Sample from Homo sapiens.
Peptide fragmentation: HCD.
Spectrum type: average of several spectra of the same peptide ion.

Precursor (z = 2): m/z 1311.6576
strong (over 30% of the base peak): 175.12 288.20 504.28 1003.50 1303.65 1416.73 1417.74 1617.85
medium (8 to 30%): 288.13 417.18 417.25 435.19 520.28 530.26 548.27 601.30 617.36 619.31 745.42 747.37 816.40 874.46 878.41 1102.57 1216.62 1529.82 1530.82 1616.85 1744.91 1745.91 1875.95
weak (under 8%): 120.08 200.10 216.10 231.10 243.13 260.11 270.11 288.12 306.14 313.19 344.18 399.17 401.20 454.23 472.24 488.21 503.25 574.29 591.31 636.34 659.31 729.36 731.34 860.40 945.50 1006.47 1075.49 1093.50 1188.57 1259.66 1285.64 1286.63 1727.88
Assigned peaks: 120.08 immonium F; 175.12 y1; 200.10 internal AQ; 216.10 internal QS; 231.10 internal TE; 243.13 internal EL; 260.11 internal QM; 270.11 internal GTE-H2O; 288.12 internal GTE; 288.13 b3-H2O; 288.20 y2; 306.14 b3; 313.19 internal LAQ; 344.18 internal TEL; 401.20 internal GTEL; 417.18 b4-H2O; 417.25 y3; 435.19 b4; 504.28 y4; 520.28 a5; 530.26 b5-H2O; 548.27 b5; 591.31 a6; 601.30 b6-H2O; 617.36 y5; 619.31 b6; 729.36 b7-H2O; 745.42 y6; 747.37 b7; 860.40 b8-H2O; 874.46 y7; 878.41 b8; 1003.50 y8; 1006.47 b9; 1075.49 b10-H2O; 1093.50 b10; 1102.57 y9; 1188.57 b11-H2O; 1216.62 y10; 1285.64 y11-H2O; 1286.63 y11-NH3; 1303.65 y11; 1416.73 y12; 1417.74 y12 13C; 1529.82 y13; 1530.82 y13 13C; 1616.85 y14; 1617.85 y14 13C; 1727.88 y15-NH3; 1744.91 y15; 1745.91 y15 13C; 1875.95 y16
First choice: FGTELAQMQSLISNVEEQLSEIR
ID confidence: near certain, 99%
Lower-ranked matches: -
Modifications: none; Calculated mass: 2621.3007 Da; Intensity explained: 93%; Bond coverage: 20 of 22